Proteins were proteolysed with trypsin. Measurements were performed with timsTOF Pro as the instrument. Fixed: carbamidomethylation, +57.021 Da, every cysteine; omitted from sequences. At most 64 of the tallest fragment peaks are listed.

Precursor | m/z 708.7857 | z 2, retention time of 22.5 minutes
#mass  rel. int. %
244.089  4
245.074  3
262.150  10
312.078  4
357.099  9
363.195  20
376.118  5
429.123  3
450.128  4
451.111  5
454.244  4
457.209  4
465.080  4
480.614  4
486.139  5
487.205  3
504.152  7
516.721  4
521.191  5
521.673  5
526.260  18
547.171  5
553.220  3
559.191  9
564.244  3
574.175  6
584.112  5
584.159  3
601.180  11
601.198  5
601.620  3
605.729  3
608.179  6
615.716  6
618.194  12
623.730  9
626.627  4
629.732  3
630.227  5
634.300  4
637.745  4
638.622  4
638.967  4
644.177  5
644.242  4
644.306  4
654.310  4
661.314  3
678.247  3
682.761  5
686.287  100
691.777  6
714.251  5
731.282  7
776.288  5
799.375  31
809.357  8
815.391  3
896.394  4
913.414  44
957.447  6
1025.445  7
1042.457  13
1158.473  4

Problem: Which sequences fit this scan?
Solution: DGSDENICYTSR
Assignment confidence: 0.99

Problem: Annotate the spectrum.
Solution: 244.09 EN internal, 245.07 DE internal, 262.15 y2, 357.10 b4-H2O, 363.20 y3, 457.21 y7²⁺, 486.14 b5-H2O, 504.15 b5, 526.26 y4, 601.18 b6-NH3, 618.19 b6, 686.29 y5, 714.25 b7-NH3, 731.28 b7, 799.38 y6, 896.39 y7-NH3, 913.41 y7, 1025.45 y8-NH3, 1042.46 y8

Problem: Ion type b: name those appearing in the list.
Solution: b5, b6 and b7.

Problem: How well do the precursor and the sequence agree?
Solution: The deviation from the calculated m/z of 708.7884 is -3.9 ppm.

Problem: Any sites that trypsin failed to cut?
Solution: It has none.

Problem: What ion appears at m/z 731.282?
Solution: m/z: 731.282 | Ion: b7 | Description: the first 7 residues (DGSDENI), charge 1+